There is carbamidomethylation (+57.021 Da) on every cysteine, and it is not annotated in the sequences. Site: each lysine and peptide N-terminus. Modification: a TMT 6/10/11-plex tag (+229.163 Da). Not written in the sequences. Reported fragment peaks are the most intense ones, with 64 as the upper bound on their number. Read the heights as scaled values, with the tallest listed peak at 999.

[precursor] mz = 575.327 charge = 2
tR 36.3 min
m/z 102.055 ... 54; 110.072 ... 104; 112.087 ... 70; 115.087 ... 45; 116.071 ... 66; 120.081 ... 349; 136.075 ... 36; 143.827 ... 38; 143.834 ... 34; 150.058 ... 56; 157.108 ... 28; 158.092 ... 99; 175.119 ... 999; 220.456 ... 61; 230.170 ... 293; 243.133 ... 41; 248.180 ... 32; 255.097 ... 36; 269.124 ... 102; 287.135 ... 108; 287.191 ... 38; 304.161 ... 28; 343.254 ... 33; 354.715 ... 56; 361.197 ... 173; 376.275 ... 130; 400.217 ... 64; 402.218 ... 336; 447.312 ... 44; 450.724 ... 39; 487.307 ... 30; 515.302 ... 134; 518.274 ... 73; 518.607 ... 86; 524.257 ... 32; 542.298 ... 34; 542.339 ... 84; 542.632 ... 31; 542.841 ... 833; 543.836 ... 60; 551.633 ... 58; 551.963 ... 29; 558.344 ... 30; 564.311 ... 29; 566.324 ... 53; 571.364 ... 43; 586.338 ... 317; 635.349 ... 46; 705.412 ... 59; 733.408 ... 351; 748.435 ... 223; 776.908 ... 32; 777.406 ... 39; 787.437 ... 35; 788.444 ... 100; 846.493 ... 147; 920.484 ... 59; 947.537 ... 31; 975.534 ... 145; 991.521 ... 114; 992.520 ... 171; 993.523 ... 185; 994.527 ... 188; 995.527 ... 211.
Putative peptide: GDIAFLER 0.99
Modified residues: only the fixed ones
Cleavages seen: 7 of 7
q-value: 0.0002
Neutral mass: 1148.639 Da
Residues whose order the peaks leave open: none
Explained peaks: 102.055 (immonium E), 112.087 (immonium R-NH3), 120.081 (immonium F), 157.108 (y1-H2O), 158.092 (y1-NH3), 175.119 (y1), 230.170 (whole tag), 243.133 (internal-LE), 287.135 (y2-NH3), 287.191 (b1), 304.161 (y2), 400.217 (y3-NH3), 402.218 (b2), 487.307 (a3), 515.302 (b3), 558.344 (a4), 564.311 (y4), 566.324 (prec-H2O(2+)), 586.338 (b4), 635.349 (y5), 705.412 (a5), 733.408 (b5), 748.435 (y6), 846.493 (b6), 947.537 (a7), 975.534 (b7)

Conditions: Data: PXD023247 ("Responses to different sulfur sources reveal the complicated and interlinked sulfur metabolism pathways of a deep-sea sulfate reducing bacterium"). The sample was obtained from Oceanidesulfovibrio marinus. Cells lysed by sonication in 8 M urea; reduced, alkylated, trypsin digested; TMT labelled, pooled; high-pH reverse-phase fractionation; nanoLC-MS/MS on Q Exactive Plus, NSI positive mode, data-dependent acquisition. Sample details: run type: fraction series; strain: CS1; material: cells. Cleaved with trypsin. Tandem mass spectra were obtained on Q Exactive Plus by means of HCD fragmentation.